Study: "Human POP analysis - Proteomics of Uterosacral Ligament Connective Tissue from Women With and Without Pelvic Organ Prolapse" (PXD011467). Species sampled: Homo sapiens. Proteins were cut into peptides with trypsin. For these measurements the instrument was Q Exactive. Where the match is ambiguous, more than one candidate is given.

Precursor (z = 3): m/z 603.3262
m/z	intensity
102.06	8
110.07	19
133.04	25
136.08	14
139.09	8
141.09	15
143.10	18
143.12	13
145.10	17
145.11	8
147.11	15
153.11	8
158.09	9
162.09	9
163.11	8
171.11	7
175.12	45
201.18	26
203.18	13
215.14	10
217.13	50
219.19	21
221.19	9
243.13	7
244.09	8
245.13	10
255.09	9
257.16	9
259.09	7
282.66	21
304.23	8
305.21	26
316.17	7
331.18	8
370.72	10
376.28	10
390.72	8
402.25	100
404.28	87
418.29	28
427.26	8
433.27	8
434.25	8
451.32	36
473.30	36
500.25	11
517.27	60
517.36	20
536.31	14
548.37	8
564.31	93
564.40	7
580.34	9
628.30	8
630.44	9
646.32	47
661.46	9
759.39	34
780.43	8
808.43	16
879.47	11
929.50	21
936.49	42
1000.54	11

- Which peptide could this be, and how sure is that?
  {"(+304.21)-VC(+57.02)PFAGILEN(+0.98)GAVR": "firm"}

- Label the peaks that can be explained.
  175.12	y1
402.25	y4
517.27	y5
646.32	y6
929.50	y9
1000.54	y10
404.28	b1
564.31	b2
808.43	b4
879.47	b5
936.49	b6
158.09	y1-NH3
257.16	y2-NH3
500.25	y5-NH3
628.30	y6-H2O
376.28	a1
536.31	a2
780.43	a4
143.12	internal-GI-CO
171.11	internal-GI
215.14	internal-LE-CO
217.13	internal-PF-CO
243.13	internal-LE
244.09	internal-N(+0.98)GA
245.13	internal-PF
316.17	internal-PFA
102.06	immonium E
133.04	immonium C(cam)

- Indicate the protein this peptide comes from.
  Beta-2-glycoprotein 1 (APOH, P02749), residues 83 to 96.

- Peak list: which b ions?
  b1, b2, b4, b5 and b6.